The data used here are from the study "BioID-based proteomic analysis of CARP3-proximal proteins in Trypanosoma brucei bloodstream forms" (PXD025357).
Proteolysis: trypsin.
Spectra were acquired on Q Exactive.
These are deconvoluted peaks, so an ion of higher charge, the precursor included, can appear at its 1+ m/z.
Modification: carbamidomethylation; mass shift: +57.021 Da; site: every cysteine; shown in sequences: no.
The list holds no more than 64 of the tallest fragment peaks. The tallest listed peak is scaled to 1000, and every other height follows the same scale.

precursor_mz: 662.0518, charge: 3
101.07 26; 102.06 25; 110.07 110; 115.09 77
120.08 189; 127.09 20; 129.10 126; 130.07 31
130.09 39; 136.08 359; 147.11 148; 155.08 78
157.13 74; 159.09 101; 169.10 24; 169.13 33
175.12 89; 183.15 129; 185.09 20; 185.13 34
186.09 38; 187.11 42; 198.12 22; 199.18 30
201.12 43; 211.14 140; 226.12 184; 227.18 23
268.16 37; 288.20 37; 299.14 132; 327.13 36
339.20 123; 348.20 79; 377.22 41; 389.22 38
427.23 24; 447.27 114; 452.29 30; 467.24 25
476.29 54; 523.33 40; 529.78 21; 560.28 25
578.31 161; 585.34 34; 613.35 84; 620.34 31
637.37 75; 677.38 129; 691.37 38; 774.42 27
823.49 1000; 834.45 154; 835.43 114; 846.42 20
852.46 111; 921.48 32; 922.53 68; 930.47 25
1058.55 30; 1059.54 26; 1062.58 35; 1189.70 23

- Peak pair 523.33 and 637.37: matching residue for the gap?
  The step is 114.04; asparagine (N) has residue mass 114.04 and matches it.

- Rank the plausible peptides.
  PQLLANASGPLVPLHVMVK
Est. probability: 99%

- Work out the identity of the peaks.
  823.49 [y7], 226.12 [b2], 578.31 [int. PLHVM], 834.45 [b9-H2O], 147.11 [y1], 211.14 [int. PL], 183.15 [int. PL-CO], 677.38 [int. PLHVMV], 129.10 [y1-H2O], 339.20 [b3], 447.27 [int. VPLH], 835.43 [b9-NH3], 852.46 [b9], 110.07 [Imm-H], 613.35 [y5], 348.20 [int. PLH], 155.08 [int. GP], 637.37 [b6], 157.13 [int. LA-CO], 476.29 [y4], 377.22 [y3], 523.33 [b5], 130.09 [y1-NH3], 691.37 [b7-NH3], 186.09 [int. AN], 268.16 [int. GPL], 1062.58 [b11], 185.13 [int. LA], 620.34 [b6-NH3], 199.18 [int. LL-CO], 452.29 [b4], 101.07 [Imm-Q], 467.24 [int. HVMV], 227.18 [int. LL], 1189.70 [y11], 198.12 [a2], 127.09 [int. GP-CO]

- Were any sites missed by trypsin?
  Zero missed sites.

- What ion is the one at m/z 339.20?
  For m/z 339.20, the assignment is b3: the first 3 residues (PQL), charge 1+.